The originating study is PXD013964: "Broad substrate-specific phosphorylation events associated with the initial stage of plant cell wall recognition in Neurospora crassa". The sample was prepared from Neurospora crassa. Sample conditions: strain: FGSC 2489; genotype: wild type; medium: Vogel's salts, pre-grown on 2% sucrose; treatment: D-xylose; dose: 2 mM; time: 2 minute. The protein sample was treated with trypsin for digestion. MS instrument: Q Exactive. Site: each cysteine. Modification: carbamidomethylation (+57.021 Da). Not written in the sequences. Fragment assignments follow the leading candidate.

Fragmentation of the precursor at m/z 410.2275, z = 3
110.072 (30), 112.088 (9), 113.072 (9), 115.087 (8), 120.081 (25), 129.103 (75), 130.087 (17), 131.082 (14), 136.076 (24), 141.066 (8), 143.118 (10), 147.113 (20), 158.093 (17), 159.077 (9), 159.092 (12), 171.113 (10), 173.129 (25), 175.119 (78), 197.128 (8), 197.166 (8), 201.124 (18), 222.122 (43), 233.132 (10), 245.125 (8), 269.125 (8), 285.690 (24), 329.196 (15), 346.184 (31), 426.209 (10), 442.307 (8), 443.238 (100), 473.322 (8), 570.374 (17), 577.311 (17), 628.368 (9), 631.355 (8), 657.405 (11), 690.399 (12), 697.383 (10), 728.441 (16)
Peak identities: 175.119 -> y1, 346.184 -> y3, 443.238 -> y4, 222.122 -> y4++, 442.307 -> b4, 628.368 -> b6, 158.093 -> y1-NH3, 426.209 -> y4-NH3, 697.383 -> b7-H2O, 269.125 -> internal-PGN, 112.088 -> imm R-NH3
Top candidate: KLSIADSAPGNR
Chance of being right: 0.90
Calculated mass: 1227.6571 Da
Mass error: +2.9 ppm
Explained intensity: 41%
Cleavages seen: 5 of 11
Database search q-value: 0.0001
Protein match: Casein kinase substrate phosphoprotein PP28 domain-containing protein (NCU06101, Q7S5I6)
Protein positions: 163-174
Taxon: Neurospora crassa
Neutral mass: 1227.661 Da